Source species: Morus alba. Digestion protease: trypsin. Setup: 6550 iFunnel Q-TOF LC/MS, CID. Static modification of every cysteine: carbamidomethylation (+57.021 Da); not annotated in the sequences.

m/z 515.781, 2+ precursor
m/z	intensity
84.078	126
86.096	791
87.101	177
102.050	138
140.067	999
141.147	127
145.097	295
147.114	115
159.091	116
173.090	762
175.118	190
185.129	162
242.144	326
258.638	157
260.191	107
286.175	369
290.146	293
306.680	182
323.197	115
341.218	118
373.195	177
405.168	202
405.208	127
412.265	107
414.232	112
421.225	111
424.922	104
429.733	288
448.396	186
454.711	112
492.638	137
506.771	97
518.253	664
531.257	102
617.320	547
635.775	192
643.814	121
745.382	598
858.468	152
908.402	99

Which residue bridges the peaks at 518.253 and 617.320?
The residue mass of valine (V) is 99.068, which matches the gap of 99.067.

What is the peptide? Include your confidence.
#1 TALQVLDDR [very strong]

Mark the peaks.
86.10 (L/I immonium) | 145.10 (a2+) | 173.09 (b2+) | 175.12 (y1+) | 185.13 (internal AL) | 286.18 (b3+) | 290.15 (y2+) | 341.22 (internal LQV) | 373.20 (y6++) | 405.17 (y3+) | 414.23 (b4+) | 421.23 (y7-NH3++) | 429.73 (y7++) | 506.77 (precursor-H2O++) | 518.25 (y4+) | 617.32 (y5+) | 745.38 (y6+) | 858.47 (y7+)

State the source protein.
VWFA domain-containing protein (L484_023908, W9R5A0, Morus notabilis), residues 150 to 158.

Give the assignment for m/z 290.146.
That peak, m/z 290.146, is y2+: the last 2 residues (DR), charge 1+.